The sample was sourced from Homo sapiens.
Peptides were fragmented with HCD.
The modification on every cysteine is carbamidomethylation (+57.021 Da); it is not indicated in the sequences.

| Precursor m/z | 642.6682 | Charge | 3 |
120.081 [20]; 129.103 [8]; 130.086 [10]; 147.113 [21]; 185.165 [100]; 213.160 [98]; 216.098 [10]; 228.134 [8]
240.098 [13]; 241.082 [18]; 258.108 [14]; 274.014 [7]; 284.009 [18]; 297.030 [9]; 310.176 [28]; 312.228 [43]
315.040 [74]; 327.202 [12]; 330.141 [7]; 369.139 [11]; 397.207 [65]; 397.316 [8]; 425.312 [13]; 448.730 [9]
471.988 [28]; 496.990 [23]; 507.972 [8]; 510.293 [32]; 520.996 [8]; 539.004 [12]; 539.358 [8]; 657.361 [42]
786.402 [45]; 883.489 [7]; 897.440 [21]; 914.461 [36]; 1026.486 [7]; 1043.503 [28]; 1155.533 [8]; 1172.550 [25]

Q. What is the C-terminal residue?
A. K (lysine).

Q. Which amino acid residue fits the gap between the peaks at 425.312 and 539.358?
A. The match is asparagine (N): gap 114.046, residue mass 114.043.

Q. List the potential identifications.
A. LVVINSQEEQEFLSYK
Assignment confidence: secure, 99%

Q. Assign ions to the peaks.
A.
ion	m/z
F immonium	120.08
y1-18	129.10
y1-17	130.09
y1	147.11
a2	185.17
b2	213.16
int(SQ)	216.10
int(IN)	228.13
int(QE-18)	240.10
int(QE)	258.11
y2	310.18
b3	312.23
int(VIN)	327.20
int(NSQ)	330.14
y3	397.21
a4	397.32
b4	425.31
y7-18(2+)	448.73
y4	510.29
b5	539.36
y5	657.36
y6	786.40
b8	883.49
y7-17	897.44
y7	914.46
y8-17	1026.49
y8	1043.50
y9	1172.55

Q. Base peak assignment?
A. The signal at m/z 185.165 is annotated a2: the first 2 residues (LV), charge 1+, minus CO.

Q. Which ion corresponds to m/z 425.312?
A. m/z 425.312: b4, the first 4 residues (LVVI), charge 1+.

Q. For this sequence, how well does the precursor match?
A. From the calculated m/z, 642.6667, an error of +2.4 ppm follows.

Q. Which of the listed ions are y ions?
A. y1, y2, y3, y4, y5, y6, y7, y8 and y9.